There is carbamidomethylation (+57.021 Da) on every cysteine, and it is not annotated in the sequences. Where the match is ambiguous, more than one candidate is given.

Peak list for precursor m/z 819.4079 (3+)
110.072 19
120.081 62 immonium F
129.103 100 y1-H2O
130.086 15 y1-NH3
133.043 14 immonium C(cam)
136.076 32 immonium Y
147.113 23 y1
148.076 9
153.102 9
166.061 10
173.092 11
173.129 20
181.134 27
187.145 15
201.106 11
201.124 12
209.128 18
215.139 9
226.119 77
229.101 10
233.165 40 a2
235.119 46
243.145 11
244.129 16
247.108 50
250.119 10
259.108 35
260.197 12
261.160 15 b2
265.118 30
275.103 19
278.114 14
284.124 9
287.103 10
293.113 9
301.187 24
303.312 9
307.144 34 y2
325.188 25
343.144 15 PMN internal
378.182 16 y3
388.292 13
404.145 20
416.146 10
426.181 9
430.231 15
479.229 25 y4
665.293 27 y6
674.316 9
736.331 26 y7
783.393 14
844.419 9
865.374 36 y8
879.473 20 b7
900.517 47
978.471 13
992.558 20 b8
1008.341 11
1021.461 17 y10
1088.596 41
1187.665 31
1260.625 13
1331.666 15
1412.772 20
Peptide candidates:
1) LFNYNKVLPMNTGVEAGETACK, secure
Modifications: only the fixed ones
Elemental formula: C107H170N28O34S2
Monoisotopic mass: 2455.1876 Da
Backbone bonds with an ion: 11 of 21
Taxon: Mus musculus
Stretches of unproven order: L1-F2, N3-V7, P9-T12, G13-V14, G17-E18

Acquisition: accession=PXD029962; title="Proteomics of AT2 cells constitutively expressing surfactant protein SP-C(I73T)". Sample organism: Mus musculus. AT2 cells isolated, proteins extracted by MPLEx, reduced, alkylated, trypsin digested, C18 desalted; nanoLC (70 cm C18) on Q Exactive HF-X, data-dependent HCD, label-free. Recorded for this sample: strain: C57BL/6J; material: isolated lung alveolar type 2 cells; genotype: wild type (WT/CreERT). Digest: trypsin. Fragmentation type: HCD.